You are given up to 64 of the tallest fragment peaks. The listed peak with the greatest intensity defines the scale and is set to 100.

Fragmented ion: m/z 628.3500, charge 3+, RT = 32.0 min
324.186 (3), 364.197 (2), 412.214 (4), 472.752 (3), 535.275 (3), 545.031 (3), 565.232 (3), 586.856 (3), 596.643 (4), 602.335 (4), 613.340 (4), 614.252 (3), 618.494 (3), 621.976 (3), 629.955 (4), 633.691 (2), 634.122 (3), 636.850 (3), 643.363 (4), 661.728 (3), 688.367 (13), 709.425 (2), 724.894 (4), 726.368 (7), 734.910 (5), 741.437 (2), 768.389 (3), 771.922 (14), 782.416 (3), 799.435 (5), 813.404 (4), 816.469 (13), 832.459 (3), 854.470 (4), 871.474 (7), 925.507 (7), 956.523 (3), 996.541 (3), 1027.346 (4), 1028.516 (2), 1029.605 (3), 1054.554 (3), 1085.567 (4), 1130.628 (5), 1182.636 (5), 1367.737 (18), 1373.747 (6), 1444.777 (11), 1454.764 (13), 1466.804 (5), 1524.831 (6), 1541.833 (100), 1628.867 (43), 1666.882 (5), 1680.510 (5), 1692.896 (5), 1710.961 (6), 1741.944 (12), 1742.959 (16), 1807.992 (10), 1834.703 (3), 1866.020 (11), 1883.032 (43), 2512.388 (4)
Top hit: [+42.0106]-VLSPADKTNVKAAWGKVG
P(correct): 99%
Alternative assignments: none
Modified residues: acetylation on the N-terminus | Molecular formula: C85H139N23O25 | Precursor error: -1.6 ppm | Explained intensity: 59% | Bond coverage: 10 of 17 | Protein: Hemoglobin subunit alpha (HBA1, P69905) | Measured neutral mass: 1882.028 Da | Residues the ladder does not order: D6-K7, N9-V10, A12-V17
Peaks accounted for: b3-18 = 324.19, internal PADK = 412.21, y7 = 688.37, b15-17(2+) = 782.42, y8-17 = 799.44, y8 = 816.47, b8 = 854.47, y17(2+) = 871.47, y11 = 1130.63, y13 = 1373.75, y14 = 1444.78, y15-17 = 1524.83, y15 = 1541.83, y16 = 1628.87, y17 = 1741.94, y17+i = 1742.96, b17 = 1807.99, parent = 1883.03

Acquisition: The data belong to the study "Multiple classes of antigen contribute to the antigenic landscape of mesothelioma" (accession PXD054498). Taxonomy: Homo sapiens. Experimental condition: material: pleural effusion cells; clinical group: epithelioid malignant pleural mesothelioma; extract: HLA class I peptides (W6/32 immunoprecipitation). No enzymatic digestion preceded the measurement of these peptides. The mass spectrometer used for acquisition was Bruker Daltonics timsTOF series.